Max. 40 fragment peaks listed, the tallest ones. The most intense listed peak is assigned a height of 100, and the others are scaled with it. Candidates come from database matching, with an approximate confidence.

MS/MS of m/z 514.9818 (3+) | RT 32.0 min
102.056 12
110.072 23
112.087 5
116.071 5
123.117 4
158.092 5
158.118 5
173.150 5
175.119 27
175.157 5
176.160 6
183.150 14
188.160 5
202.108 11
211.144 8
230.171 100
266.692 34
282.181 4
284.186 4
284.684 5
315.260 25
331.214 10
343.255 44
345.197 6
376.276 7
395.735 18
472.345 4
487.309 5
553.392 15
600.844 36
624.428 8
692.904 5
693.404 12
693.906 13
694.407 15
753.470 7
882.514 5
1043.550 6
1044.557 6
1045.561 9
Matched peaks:
230.171	tag ion
343.255	b1
600.844	y8²⁺
266.692	y2²⁺
175.119	y1
315.260	a1
395.735	y4²⁺
553.392	b3
183.150	PL-CO internal
102.056	E immonium
331.214	y3²⁺
624.428	b4
211.144	PL internal
753.470	b5
112.087	R-NH3 immonium
487.309	EK(tmt) internal
158.092	y1-NH3
882.514	b6
282.181	PLA internal
Leading candidate: (tmt)-LPLAEEEK(tmt)R 99%
Calculated monoisotopic mass: 1541.9183 Da; Matched intensity: 71%; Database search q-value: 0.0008; Species: Mus musculus

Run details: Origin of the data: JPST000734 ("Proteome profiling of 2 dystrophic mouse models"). Sample species: Mus musculus. The sample: strain: C57BL/6 background; material: tibialis anterior muscle; health: mixed: healthy and Duchenne muscular dystrophy models; time: 16 weeks of age; multiplexed genotypes: wild type, mdx, mdx52 (3 mice each); fraction: IEF fraction 70. Cleavage enzyme: trypsin. MS/MS on Q Exactive, fragmentation by HCD.